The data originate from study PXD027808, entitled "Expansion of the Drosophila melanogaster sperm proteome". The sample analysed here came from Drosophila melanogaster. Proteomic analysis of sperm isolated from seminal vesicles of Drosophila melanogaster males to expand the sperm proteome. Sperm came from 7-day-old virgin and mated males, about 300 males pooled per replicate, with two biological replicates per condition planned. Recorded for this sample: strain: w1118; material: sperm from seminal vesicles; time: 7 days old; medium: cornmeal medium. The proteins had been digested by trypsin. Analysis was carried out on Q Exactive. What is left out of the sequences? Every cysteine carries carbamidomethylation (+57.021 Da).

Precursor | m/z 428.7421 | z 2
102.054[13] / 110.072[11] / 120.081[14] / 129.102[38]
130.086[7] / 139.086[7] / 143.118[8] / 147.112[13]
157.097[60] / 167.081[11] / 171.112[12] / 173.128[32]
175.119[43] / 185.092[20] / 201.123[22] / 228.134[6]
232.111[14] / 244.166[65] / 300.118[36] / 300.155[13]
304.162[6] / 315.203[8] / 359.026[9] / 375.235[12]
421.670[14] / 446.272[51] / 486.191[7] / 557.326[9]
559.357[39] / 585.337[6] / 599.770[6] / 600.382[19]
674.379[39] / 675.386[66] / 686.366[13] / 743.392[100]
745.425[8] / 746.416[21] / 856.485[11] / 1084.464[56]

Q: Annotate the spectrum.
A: immonium E (102.054); y1-H2O (129.102); y1-NH3 (130.086); a2 (143.118); y1 (147.112); b2 (171.112); y2 (244.166); b3 (300.155); y3 (315.203); y5 (557.326); y6 (686.366); y7 (743.392)

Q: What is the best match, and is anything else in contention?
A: IGELEAPK, 99%

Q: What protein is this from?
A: Titin (sls, Q9I7U4), residues 2733 to 2740.

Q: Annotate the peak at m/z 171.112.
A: At m/z 171.112 the ion is b2, which denotes the first 2 residues (IG), charge 1+.

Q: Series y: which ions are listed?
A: y1, y2, y3, y5, y6 and y7.